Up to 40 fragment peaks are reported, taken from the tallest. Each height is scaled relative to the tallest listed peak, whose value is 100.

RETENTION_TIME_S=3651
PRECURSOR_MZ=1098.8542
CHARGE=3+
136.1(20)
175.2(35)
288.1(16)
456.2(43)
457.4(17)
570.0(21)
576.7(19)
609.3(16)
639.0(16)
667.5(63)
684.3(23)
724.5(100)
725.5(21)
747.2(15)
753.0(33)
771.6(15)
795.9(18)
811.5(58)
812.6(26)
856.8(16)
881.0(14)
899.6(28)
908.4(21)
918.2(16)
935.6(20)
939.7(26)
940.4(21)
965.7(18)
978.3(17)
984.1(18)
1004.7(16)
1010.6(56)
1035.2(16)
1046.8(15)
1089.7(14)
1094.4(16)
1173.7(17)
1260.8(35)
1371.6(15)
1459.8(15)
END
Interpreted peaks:
136.1: imm Y
175.2: y1
456.2: y4
667.5: y6
724.5: y7
725.5: y7 iso1
753.0: b13++
795.9: y15++
811.5: y8
812.6: y8 iso1
939.7: y18++ or y9
1010.6: y10
1173.7: y11
1260.8: y12
1459.8: y14
ID: VYGQQQVM[+15.9949]AHQMSISMAQSYAQSGPNPALR (60%); or VYGQQQVMAHQM[+15.9949]SISMAQSYAQSGPNPALR (35%); or VYGQQQVMAHQMSISM[+15.9949]AQSYAQSGPNPALR (5%)
The peaks do not settle the modification site.
Taxon: Methylorubrum extorquens
Precursor neutral mass: 3293.541 Da

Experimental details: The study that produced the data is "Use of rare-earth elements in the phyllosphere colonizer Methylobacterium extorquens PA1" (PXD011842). This one is from Methylorubrum extorquens PA1. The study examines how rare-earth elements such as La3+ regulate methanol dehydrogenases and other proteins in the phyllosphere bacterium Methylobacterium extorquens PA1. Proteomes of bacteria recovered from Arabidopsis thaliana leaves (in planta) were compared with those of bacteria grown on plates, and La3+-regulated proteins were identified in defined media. Conditions of this sample: strain: PA1; material: bacterial cells. Peptides were produced with trypsin as the protease. The instrument was Orbitrap Fusion, and the fragmentation method was HCD. MS2 resolution: low (0.5 m/z tolerance).